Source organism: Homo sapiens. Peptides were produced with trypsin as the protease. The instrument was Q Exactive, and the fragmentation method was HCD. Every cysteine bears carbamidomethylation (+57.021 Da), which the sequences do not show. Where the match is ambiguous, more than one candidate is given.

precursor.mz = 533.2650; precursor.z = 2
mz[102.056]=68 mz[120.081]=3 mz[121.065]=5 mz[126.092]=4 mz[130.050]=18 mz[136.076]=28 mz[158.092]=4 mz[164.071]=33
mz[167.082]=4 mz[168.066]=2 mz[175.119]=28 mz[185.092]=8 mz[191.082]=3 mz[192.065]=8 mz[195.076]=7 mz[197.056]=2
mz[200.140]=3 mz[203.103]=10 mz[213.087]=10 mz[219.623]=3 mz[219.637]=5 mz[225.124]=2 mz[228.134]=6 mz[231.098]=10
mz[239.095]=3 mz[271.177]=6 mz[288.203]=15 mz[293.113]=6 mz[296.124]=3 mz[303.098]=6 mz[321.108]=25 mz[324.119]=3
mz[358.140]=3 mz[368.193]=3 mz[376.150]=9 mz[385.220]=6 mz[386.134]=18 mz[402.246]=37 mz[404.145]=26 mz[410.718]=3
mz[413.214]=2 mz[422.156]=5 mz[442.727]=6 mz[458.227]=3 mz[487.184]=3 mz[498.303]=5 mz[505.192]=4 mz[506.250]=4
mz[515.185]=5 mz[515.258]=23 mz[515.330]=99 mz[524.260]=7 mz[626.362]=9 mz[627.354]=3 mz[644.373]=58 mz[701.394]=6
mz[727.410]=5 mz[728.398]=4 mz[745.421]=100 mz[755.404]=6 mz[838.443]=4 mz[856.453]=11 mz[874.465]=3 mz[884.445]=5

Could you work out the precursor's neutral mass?
By the relation M = (m/z − 1.00728) × 2, M is 1064.515 Da.

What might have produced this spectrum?
#1 (+27.99)-YETELNLR, 90%

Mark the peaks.
175.119: y1, 288.203: y2, 402.246: y3, 515.330: y4, 644.373: y5, 745.421: y6, 874.465: y7, 192.065: b1, 321.108: b2, 422.156: b3, 158.092: y1-NH3, 271.177: y2-NH3, 385.220: y3-NH3, 498.303: y4-NH3, 626.362: y5-H2O, 727.410: y6-H2O, 728.398: y6-NH3, 856.453: y7-H2O, 303.098: b2-H2O, 404.145: b3-H2O, 164.071: a1, 293.113: a2, 524.260: parent-H2O++, 200.140: LN-CO internal, 203.103: ET-CO internal, 213.087: ET-H2O internal, 228.134: LN internal, 231.098: ET internal, 458.227: TELN internal, 102.056: Imm-E, 136.076: Imm-Y